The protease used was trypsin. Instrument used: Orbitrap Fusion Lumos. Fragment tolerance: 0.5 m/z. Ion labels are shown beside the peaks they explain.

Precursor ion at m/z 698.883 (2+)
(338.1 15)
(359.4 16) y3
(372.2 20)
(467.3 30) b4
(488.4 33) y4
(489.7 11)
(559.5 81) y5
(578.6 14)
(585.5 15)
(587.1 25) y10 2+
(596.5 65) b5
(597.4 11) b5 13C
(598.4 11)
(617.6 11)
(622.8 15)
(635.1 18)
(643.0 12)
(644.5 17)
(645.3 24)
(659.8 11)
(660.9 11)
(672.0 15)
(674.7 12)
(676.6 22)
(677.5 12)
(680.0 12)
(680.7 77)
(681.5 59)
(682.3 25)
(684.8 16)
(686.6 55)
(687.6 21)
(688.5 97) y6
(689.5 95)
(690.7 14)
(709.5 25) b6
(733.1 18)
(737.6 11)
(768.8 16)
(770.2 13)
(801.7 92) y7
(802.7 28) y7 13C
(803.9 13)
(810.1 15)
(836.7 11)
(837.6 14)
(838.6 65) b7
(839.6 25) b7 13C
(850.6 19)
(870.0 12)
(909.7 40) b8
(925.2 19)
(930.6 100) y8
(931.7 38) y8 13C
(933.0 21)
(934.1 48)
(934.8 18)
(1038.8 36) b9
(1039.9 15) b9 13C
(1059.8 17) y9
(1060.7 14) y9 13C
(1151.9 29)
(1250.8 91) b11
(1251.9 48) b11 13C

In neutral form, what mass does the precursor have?
1395.751 Da = 2 × (m/z − 1.00728).

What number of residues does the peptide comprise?
The peptide is 12 residues long.

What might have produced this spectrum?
{"[Gln->pyro-Glu]-QLLEELEAELVK": "99%"}

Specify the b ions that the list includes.
b4, b5, b6, b7, b8, b9 and b11.